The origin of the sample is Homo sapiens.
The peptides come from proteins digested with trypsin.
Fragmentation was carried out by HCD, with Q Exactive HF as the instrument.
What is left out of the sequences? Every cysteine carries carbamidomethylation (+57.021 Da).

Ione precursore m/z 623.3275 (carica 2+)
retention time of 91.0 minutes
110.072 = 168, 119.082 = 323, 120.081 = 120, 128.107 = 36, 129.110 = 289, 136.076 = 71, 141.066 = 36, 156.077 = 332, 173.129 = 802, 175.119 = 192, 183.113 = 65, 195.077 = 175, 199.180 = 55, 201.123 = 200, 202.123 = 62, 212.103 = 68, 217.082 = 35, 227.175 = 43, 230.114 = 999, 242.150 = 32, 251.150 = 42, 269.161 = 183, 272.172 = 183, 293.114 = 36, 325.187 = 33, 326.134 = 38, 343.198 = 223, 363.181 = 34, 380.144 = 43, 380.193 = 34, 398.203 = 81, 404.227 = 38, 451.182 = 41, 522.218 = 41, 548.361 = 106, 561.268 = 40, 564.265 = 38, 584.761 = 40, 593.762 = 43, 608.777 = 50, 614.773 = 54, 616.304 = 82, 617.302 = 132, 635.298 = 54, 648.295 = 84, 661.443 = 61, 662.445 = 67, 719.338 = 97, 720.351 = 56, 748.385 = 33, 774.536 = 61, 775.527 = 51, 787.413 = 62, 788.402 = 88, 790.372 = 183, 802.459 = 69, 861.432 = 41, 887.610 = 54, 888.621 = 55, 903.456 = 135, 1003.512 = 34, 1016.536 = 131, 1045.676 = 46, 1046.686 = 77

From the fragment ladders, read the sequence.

Neutral mass 1244.640 Da (precursor m/z 623.3275, 2+).

y fragments, read from the C-terminus, starting with one water and one proton (19.018):
y1 156.077: +137.059 = H
y2 269.161: +113.084 = L/I
y3 398.203: +129.042 = E
y4 561.268: +163.065 = Y
y5 648.295: +87.027 = S
y6 719.338: +71.043 = A
y7 790.372: +71.034 = A
y8 903.456: +113.084 = L/I
y9 1016.536: +113.080 = L/I
MH+ minus the last y ion: 229.11 = a gap that may be Q + T (this step gives no order)

Here is the b series, read from the N-terminus and starting from a proton (1.007):
b2 230.114: +229.107 = a gap that may be Q + T (this step gives no order)
b3 343.198: +113.084 = L/I

These singly charged ions give only part of the sequence: [229.107 Da]LLAASYELH. Mass does not tell L from I, so L stands for either.

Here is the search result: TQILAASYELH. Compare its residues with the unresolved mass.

229.107 Da is TQ, whose residues add up to 229.106.
The peptide's calculated mass is 1244.640 Da.

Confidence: almost certain, 99%
Peak labels: 156.077 y1 | 269.161 y2 | 398.203 y3 | 561.268 y4 | 648.295 y5 | 719.338 y6 | 790.372 y7 | 903.456 y8 | 1016.536 y9 | 230.114 b2 | 343.198 b3 | 251.150 y2-H2O | 380.193 y3-H2O | 212.103 b2-H2O | 325.187 b3-H2O | 380.144 internal-SYE | 451.182 internal-ASYE | 110.072 immonium H | 136.076 immonium Y